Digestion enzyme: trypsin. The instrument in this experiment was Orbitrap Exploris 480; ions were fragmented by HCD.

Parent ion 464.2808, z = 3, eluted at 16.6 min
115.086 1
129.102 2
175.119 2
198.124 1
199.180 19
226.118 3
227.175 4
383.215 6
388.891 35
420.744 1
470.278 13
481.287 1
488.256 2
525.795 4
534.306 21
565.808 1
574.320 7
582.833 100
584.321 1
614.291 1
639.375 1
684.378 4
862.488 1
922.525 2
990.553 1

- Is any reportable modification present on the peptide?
  No.

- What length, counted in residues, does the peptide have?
  12 amino acid residues.

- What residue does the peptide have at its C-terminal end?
  The residue is arginine (R).

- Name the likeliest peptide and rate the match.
  LIPQVRPVANQR
How sure: 99%

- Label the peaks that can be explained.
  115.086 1 ?
129.102 2 ?
175.119 2 y1
198.124 1 int(PQ-28)
199.180 19 a2
226.118 3 int(PQ)
227.175 4 b2
383.215 6 ?
388.891 35 y10^3+
420.744 1 y7^2+
470.278 13 y8^2+
481.287 1 int(PQVR)
488.256 2 y4
525.795 4 y9-17^2+
534.306 21 y9^2+
565.808 1 ?
574.320 7 y10-17^2+
582.833 100 y10^2+
584.321 1 ?
614.291 1 ?
639.375 1 y11^2+
684.378 4 y6
862.488 1 ?
922.525 2 y8-17
990.553 1 ?